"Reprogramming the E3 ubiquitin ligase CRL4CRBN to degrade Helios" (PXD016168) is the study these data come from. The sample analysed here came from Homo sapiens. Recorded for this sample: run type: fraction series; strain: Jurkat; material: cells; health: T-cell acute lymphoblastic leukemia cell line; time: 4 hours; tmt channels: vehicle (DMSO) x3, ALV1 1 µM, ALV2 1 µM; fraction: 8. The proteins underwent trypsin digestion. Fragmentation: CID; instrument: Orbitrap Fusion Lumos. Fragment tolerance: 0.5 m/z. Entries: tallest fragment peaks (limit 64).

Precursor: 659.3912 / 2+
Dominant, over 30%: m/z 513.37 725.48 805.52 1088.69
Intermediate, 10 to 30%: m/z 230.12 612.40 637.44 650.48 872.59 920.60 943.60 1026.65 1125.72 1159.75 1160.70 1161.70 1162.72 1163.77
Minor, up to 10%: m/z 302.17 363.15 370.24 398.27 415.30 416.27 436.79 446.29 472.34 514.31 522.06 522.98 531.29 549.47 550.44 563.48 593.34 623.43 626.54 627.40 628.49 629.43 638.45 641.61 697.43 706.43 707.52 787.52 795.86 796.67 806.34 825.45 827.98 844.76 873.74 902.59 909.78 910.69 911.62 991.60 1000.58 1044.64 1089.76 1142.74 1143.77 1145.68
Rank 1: (tmt)-PADVIFATVR (firm)
Chemical formula: C58[13C]4H101N14[15N]O16 | Matched intensity: 59% | Species: Homo sapiens
Explained peaks:
| m/z | ion |
|---|---|
| 370.24 | a2 |
| 398.27 | b2 |
| 446.29 | y4 |
| 513.37 | b3 |
| 514.31 | b3 M+1 |
| 593.34 | y5 |
| 612.40 | b4 |
| 650.48 | precursor-18^2+ |
| 706.43 | y6 |
| 725.48 | b5 |
| 787.52 | y7-18 |
| 805.52 | y7 |
| 806.34 | y7 M+1 |
| 872.59 | b6 |
| 873.74 | b6 M+1 |
| 902.59 | y8-18 |
| 920.60 | y8 |
| 943.60 | b7 |
| 991.60 | y9 |
| 1026.65 | b8-18 |
| 1044.64 | b8 |
| 1125.72 | b9-18 |